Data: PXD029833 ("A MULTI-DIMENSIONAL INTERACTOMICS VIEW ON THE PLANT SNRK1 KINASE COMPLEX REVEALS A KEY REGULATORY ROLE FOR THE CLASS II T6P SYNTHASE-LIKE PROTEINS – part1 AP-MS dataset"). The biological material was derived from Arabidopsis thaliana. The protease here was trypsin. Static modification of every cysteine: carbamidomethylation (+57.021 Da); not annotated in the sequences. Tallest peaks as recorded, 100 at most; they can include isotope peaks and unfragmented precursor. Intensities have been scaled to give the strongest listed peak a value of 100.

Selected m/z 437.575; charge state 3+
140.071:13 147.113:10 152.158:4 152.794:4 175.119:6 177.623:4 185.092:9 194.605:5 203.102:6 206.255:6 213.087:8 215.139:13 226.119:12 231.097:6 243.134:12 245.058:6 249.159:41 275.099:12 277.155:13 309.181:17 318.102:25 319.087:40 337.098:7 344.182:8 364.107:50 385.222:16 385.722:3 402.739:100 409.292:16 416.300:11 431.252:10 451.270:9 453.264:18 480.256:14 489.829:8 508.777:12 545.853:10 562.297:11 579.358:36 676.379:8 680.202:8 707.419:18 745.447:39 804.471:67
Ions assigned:
- 147.113: y1 +K
- 416.300: y3 +LR
- 579.358: y4 +Y
- 707.419: y5 +Q
- 804.471: y6 +P
- 402.739: y6^2
- 453.264: y7^2 +T
- 277.155: b2 +YL
- 508.777: y8-H2O^2
- 249.159: a2
- 203.102: internal-ET-CO
- 213.087: internal-ET-H2O
- 215.139: internal-LE-CO
- 226.119: internal-PQ
- 231.097: internal-ET
- 243.134: internal-LE
- 344.182: internal-LET
Sequence: YLETPQYLRK (99%)
Calculated mass: 1309.7030 Da | Explained intensity: 52% | Cleavages seen: 7 of 9 | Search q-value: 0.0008 | Measured neutral mass: 1309.703 Da